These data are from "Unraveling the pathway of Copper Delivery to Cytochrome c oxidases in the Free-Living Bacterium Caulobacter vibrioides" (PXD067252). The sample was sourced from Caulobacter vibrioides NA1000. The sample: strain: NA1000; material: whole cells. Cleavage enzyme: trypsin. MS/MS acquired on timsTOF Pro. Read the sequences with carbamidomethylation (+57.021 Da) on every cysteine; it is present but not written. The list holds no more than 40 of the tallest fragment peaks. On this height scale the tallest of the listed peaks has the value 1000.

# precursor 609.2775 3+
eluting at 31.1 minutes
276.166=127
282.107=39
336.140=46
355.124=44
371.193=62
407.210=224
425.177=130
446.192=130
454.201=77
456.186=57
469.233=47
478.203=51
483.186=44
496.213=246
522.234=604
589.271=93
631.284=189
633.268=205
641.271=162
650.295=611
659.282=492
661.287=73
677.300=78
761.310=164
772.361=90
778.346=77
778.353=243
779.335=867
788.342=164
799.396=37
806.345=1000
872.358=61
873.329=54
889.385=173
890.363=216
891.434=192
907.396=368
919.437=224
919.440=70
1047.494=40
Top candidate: ESHAAYFLQEQDMTR
Assignment confidence: 0.99
Alternatives: none
Modified residues: none; Theoretical neutral mass: 1824.8101 Da; Matched intensity: 87%; Protein match: ATP-dependent clp protease ATP-binding subunit ClpA (clpA, A0A0H3C9D6); Location: 118-132; Organism: Caulobacter vibrioides; Neutral mass: 1824.811 Da; Order not fixed by the main ion series: E1-A4, T14-R15
Fragment annotation: 806.345 (b7) | 779.335 (y6) | 650.295 (y5) | 522.234 (y4) | 659.282 (b6) | 907.396 (y7) | 496.213 (b5) | 778.353 (a7) | 919.437 (b8) | 407.210 (y3) | 890.363 (y7-NH3) | 633.268 (y5-NH3) | 891.434 (a8) | 631.284 (a6) | 889.385 (y7-H2O) | 761.310 (y6-H2O) | 788.342 (b7-H2O) | 641.271 (b6-H2O) | 425.177 (b4) | 276.166 (y2) | 454.201 (y7 2+) | 371.193 (int(LQE)) | 478.203 (b5-H2O) | 1047.494 (b9)